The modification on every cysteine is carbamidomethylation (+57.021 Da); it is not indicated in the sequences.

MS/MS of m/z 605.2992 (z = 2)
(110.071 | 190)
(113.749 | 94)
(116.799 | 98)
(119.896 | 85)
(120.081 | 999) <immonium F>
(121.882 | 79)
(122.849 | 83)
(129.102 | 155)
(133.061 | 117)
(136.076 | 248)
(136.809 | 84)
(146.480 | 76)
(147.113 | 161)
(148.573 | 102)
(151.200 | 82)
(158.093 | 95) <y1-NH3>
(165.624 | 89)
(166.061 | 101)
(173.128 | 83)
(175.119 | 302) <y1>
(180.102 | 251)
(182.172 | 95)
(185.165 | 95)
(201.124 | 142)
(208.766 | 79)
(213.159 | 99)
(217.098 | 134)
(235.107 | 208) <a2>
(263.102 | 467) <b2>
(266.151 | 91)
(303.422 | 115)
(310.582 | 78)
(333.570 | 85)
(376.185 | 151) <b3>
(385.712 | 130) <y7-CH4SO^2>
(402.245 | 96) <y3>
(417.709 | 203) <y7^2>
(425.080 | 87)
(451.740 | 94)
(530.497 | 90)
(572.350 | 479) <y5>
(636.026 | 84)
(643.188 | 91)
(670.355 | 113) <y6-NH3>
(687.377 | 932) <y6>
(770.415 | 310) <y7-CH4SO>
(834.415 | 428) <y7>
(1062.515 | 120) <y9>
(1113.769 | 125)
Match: FDLM(+15.99)N(+0.98)GIQVR
Estimated probability: 99%
Lower-ranked matches: none
Modified residues: oxidation on M4 and deamidation on N5; Error: -1.7 ppm; Share of listed intensity explained: 57%; Bonds covered: 7 of 9; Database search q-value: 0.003; Protein match: Possible iron-regulated short-chain dehydrogenase/reductase (Rv3224, O05842); Organism: Mycobacterium tuberculosis; Measured neutral mass: 1208.584 Da; Order not shown by the fragments: G6-I7, Q8-V9

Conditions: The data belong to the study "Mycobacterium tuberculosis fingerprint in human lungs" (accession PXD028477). The study covers Homo sapiens and Mycobacterium tuberculosis H37Rv. Proof-of-concept study testing whether pulmonary tuberculosis can be diagnosed from exhaled breath condensate (EBC) by detecting Mycobacterium tuberculosis lipids, lipoarabinomannan and proteins. Label-free proteomics compared individual EBCs from smear-positive adult TB patients and culture- or smear-positive children with healthy adults, healthy children and adults with bacterial pneumonia, and followed some children during anti-TB treatment. Sample conditions: material: exhaled breath condensate; extract: total protein, trypsin digest. Digestion protease: trypsin. The spectra were recorded on Q Exactive HF-X.